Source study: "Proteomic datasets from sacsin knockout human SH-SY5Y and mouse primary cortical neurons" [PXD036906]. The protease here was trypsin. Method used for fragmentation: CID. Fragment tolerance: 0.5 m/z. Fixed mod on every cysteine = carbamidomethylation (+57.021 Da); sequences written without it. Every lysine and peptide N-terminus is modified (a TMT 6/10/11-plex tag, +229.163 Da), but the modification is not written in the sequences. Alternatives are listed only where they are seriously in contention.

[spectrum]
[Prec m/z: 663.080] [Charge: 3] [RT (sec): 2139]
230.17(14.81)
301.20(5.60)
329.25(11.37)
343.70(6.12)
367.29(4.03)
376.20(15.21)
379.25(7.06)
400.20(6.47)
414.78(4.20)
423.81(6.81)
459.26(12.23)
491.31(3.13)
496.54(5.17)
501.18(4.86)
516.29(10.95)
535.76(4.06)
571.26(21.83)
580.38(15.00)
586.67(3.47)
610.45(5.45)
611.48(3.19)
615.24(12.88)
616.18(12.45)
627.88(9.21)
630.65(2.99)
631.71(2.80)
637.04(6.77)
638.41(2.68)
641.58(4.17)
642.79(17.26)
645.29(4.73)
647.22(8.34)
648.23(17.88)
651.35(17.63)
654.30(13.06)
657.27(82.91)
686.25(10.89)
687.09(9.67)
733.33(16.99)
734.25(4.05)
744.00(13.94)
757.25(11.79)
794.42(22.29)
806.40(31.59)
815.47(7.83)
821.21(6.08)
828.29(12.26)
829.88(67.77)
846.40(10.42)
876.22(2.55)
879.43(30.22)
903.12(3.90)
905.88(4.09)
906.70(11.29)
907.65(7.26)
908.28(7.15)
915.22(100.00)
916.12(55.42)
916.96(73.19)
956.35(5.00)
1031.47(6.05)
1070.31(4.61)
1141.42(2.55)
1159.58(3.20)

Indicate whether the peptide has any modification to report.
No, nothing to report.

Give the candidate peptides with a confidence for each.
VATNAAAQNAIKK
Estimated confidence: 0.99
Not ruled out: none

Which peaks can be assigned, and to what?
301.20 = a1, 329.25 = b1, 367.29 = y2²⁺, 376.20 = y1, 379.25 = b6²⁺, 400.20 = b2, 423.81 = y3²⁺, 459.26 = y4²⁺, 501.18 = b3, 516.29 = y5²⁺, 535.76 = b9²⁺, 571.26 = b10²⁺, 580.38 = y6²⁺, 615.24 = b4, 627.88 = b11²⁺, 651.35 = y8²⁺, 657.27 = parent-H2O³⁺, 686.25 = b5, 733.33 = y2, 734.25 = y2 iso1, 744.00 = y10²⁺, 757.25 = b6, 794.42 = y11²⁺, 806.40 = b12²⁺, 828.29 = b7, 829.88 = y12²⁺, 846.40 = y3, 956.35 = b8, 1031.47 = y5, 1070.31 = b9, 1141.42 = b10, 1159.58 = y6

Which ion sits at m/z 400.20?
m/z 400.20, ion b2, the first 2 residues (VA), charge 1+.

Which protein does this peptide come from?
Talin-2 (Tln2, Q71LX4), residues 903 to 915.

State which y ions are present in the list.
y1, y2, y3, y4, y5, y6, y8, y10, y11 and y12.